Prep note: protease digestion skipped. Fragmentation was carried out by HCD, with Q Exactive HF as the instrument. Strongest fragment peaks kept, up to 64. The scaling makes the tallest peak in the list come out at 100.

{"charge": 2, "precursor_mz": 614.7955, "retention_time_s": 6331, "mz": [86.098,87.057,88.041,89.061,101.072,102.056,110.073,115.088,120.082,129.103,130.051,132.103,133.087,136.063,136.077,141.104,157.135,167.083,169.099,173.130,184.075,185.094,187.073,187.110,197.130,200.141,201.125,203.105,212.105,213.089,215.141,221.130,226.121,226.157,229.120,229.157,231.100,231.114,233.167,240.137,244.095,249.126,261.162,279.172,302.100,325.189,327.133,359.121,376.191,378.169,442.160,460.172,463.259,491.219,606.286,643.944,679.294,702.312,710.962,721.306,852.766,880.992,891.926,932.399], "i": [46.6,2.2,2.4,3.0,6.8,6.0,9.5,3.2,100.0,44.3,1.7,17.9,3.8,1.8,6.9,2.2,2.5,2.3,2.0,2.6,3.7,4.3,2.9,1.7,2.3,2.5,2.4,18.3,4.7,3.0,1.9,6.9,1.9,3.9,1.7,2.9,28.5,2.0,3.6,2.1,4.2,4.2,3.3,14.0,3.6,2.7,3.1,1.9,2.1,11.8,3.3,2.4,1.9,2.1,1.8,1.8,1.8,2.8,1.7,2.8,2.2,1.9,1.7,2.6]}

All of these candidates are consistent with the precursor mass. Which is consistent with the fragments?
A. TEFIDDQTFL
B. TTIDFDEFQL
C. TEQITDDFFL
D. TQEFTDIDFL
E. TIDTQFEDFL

Answer: A (TEFIDDQTFL).

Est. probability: 0.99
Assigned peaks: y1+ +L 132.103 | y2+ +F 279.172 | b2+ +TE 231.100 | b3+ +F 378.169 | b5+ +ID 606.286 | b6+ +D 721.306 | y2-H2O+ 261.162 | b2-H2O+ 213.089 | a2+ 203.105 | internal ID-CO 201.125 | internal TF-CO 221.130 | internal ID 229.120 | internal TF-H2O 231.114 | internal DQ 244.095 | internal TF 249.126 | internal DDQ 359.121 | internal FID 376.191 | internal DDQT 460.172 | internal FIDD 491.219 | imm(L/I) 86.098 | imm(D) 88.041 | imm(Q) 101.072 | imm(E) 102.056 | imm(F) 120.082